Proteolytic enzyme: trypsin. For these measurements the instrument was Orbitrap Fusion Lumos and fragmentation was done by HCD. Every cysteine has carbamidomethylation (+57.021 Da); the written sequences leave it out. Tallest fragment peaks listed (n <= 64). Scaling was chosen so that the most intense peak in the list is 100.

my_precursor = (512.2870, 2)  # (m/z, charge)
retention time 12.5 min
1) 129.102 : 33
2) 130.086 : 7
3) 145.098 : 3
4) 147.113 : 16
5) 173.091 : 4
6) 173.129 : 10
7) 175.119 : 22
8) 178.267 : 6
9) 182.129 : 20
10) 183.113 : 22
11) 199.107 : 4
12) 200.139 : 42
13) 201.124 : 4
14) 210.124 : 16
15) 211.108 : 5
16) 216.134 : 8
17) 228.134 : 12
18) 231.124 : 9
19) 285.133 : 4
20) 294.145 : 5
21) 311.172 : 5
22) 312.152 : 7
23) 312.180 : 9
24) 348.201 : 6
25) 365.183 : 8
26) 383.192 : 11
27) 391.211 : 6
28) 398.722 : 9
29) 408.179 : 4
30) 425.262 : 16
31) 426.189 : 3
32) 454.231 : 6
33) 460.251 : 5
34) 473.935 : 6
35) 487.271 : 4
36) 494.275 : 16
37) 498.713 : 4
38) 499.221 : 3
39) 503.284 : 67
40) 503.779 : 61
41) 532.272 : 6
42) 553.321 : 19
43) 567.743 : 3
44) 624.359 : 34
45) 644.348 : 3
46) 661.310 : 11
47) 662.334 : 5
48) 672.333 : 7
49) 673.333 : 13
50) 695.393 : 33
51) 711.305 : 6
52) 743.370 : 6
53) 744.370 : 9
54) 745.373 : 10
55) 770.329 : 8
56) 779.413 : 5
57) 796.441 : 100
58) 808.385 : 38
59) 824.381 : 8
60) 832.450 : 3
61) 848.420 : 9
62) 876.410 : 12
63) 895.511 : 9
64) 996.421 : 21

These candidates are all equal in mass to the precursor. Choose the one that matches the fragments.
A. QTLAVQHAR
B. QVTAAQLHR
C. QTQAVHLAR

QVTAAQLHR, option B. Matching the b and y ions to the spectrum gives 2 for A, 11 for B and 2 for C.

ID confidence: 99%
Marked peaks: int. TA-CO 145.098, int. TA 173.091, int. VT-CO 173.129, y1 175.119, int. VT-H2O 183.113, a2 200.139, int. VT 201.124, b2-H2O 210.124, b2-NH3 211.108, b2 228.134, b3-H2O 311.172, b3-NH3 312.152, y2 312.180, y6 2+ 348.201, b4-NH3 383.192, y7 2+ 398.722, y3 425.262, b5-NH3 454.231, precursor-H2O 2+ 503.284, precursor-NH3 2+ 503.779, y4 553.321, y5 624.359, y6 695.393, y7-NH3 779.413, y7 796.441, y8 895.511